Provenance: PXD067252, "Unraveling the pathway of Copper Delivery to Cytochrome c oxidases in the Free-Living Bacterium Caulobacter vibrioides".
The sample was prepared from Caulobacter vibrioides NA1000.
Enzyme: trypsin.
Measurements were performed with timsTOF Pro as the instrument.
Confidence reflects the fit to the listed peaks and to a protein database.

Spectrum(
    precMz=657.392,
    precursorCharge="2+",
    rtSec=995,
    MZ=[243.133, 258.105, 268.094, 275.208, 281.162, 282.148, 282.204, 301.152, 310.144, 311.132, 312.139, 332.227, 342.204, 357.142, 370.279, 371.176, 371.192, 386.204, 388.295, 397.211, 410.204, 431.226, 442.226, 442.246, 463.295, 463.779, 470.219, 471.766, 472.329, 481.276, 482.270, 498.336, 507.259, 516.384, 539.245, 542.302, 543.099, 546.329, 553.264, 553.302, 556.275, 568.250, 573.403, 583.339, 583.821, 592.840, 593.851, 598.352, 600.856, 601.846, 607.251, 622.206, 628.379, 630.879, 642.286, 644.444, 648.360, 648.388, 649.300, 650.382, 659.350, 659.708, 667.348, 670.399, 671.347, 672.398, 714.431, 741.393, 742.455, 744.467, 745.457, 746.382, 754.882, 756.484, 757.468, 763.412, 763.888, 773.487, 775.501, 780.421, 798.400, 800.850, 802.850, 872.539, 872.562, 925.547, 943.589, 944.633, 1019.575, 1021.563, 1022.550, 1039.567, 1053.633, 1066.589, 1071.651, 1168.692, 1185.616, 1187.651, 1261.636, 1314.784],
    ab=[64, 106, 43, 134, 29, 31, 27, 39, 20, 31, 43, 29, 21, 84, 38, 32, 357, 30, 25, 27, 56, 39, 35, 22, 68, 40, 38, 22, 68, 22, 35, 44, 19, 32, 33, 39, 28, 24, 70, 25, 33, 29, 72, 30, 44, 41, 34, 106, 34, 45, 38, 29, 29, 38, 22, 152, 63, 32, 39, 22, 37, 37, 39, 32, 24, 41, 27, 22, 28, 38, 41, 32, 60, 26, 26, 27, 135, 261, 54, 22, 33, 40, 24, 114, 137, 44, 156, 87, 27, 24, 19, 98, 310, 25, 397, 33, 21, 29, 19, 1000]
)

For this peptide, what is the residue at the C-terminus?
That is lysine (K).

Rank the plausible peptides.
LEQAVEAGKIKK
Assignment confidence: near certain

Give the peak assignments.
275.208 [y2] | 388.295 [y3] | 516.384 [y4] | 573.403 [y5] | 644.444 [y6] | 773.487 [y7] | 872.562 [y8] | 943.589 [y9] | 1071.651 [y10] | 600.856 [y11^2] | 243.133 [b2] | 371.192 [b3] | 442.226 [b4] | 798.400 [b8] | 1039.567 [b10] | 370.279 [y3-H2O] | 463.295 [y9-H2O^2] | 463.779 [y9-NH3^2] | 1053.633 [y10-H2O] | 1021.563 [b10-H2O] | 1022.550 [b10-NH3] | 648.388 [precursor-H2O^2] | 386.204 [int(EAGK)]

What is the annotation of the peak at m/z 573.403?
m/z 573.403 is due to y5, that is, the last 5 residues (GKIKK), charge 1+.

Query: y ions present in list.
y2, y3, y4, y5, y6, y7, y8, y9, y10 and y11.

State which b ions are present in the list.
b2, b3, b4, b8 and b10.

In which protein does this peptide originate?
Large ribosomal subunit protein uL15 (rplO, B8H4F3), residues 82 to 93.